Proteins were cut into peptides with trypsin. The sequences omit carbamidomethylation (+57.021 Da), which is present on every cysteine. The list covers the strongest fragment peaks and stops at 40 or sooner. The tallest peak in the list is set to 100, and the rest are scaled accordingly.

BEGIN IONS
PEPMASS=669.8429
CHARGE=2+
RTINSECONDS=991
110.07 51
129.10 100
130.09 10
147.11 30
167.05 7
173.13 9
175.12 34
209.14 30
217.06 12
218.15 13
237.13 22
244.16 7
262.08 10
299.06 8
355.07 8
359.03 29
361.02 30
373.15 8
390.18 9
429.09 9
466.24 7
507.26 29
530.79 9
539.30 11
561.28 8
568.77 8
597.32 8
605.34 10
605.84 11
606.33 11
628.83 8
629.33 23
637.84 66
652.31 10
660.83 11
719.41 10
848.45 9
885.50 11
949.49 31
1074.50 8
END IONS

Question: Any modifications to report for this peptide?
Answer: Yes, it bears oxidation on M1 and oxidation on M10.

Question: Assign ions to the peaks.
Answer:
y1 +K	147.11
y2 +A	218.15
y5 +AAM(+15.99)	507.26
y6 +V	606.33
y7 +L	719.41
y8 +E	848.45
y9 +T	949.49
y10^2 +K	539.30
b2 +M(+15.99)N	262.08
b3 +K	390.18
b10^2	561.28
y1-H2O	129.10
y1-NH3	130.09
y10-NH3^2	530.79
b3-NH3	373.15
prec-CH4SO^2	637.84
prec-H2O^2	660.83

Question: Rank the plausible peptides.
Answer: M(+15.99)NKTELVAAM(+15.99)AK, 99%

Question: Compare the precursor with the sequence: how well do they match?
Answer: The error is +2.2 ppm relative to the theoretical m/z of 669.8414.

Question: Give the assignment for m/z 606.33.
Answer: The peak at m/z 606.33 is y6: the last 6 residues (VAAMAK), charge 1+.

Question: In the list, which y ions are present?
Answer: y1, y2, y5, y6, y7, y8, y9 and y10.

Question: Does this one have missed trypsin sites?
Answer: It contains 1, located after K3.